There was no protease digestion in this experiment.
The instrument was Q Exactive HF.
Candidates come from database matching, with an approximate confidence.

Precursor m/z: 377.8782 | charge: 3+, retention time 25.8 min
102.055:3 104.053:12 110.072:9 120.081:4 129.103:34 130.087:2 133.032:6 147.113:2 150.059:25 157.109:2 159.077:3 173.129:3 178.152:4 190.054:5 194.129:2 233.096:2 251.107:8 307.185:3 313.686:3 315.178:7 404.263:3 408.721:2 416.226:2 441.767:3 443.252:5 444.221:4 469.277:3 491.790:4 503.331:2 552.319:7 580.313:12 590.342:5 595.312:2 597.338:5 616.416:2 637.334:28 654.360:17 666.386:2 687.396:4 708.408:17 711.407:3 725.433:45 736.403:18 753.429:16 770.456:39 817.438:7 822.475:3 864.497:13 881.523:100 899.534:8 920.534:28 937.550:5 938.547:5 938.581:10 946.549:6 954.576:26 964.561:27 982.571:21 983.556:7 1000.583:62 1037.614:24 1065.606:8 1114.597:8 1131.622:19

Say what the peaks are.
104.053 Imm-M | 110.072 Imm-H | 120.081 Imm-F | 150.059 y1 | 157.109 b2^2 | 233.096 y2-18 | 251.107 y2 | 443.252 b3-17 | 491.790 b8^2 | 580.313 b4-17 | 597.338 b4 | 637.334 b5-17 | 654.360 b5 | 725.433 a6 | 736.403 b6-17 | 753.429 b6 | 864.497 b7-17 | 881.523 b7 | 954.576 a8 | 964.561 b8-18 | 982.571 b8 | 1131.622 prec

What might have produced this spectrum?
#1 RRFHGVKTM - confident, 99%

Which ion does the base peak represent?
The peak at m/z 881.523 is assigned to b7, which represents the first 7 residues (RRFHGVK), charge 1+.